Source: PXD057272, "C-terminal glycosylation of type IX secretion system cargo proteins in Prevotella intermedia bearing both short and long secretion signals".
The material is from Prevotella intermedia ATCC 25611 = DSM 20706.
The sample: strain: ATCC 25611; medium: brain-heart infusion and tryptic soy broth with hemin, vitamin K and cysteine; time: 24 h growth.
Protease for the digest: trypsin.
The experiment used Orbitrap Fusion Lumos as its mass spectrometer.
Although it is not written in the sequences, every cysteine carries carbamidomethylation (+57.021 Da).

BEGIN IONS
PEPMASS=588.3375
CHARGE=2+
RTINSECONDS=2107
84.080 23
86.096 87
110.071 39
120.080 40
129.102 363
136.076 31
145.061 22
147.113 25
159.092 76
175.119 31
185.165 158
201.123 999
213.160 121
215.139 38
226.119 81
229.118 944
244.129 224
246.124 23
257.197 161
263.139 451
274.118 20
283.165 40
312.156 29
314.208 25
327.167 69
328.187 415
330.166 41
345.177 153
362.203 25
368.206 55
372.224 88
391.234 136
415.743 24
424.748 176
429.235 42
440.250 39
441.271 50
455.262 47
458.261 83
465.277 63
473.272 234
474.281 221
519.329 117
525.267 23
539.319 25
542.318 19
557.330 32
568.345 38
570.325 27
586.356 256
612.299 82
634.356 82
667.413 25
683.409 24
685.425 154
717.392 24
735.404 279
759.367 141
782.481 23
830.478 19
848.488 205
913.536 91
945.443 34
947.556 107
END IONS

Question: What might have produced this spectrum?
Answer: DIVLTDKKPF (prob. 99%)

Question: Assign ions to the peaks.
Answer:
m/z 84.08: K-NH3 immonium
m/z 86.10: L/I immonium
m/z 120.08: F immonium
m/z 185.17: IV-CO internal
m/z 201.12: a2
m/z 213.16: IV internal
m/z 215.14: LT internal
m/z 229.12: b2
m/z 244.13: DK internal
m/z 257.20: KK internal
m/z 263.14: y2
m/z 312.16: LTD-H2O internal
m/z 314.21: VLT internal
m/z 327.17: TDK-H2O internal
m/z 328.19: b3
m/z 330.17: LTD internal
m/z 345.18: TDK internal
m/z 368.21: y6^2
m/z 372.22: DKK internal
m/z 391.23: y3
m/z 415.74: y7-H2O^2
m/z 424.75: y7^2
m/z 429.24: VLTD internal
m/z 441.27: b4
m/z 458.26: LTDK internal
m/z 465.28: y8-H2O^2
m/z 473.27: TDKK internal
m/z 474.28: y8^2
m/z 519.33: y4
m/z 542.32: b5
m/z 634.36: y5
m/z 717.39: y6-H2O
m/z 735.40: y6
m/z 830.48: y7-H2O
m/z 848.49: y7
m/z 913.54: b8
m/z 947.56: y8

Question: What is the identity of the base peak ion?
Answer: That peak, m/z 201.123, is a2: the first 2 residues (DI), charge 1+, minus CO.

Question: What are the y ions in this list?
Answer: y2, y3, y4, y5, y6, y7 and y8.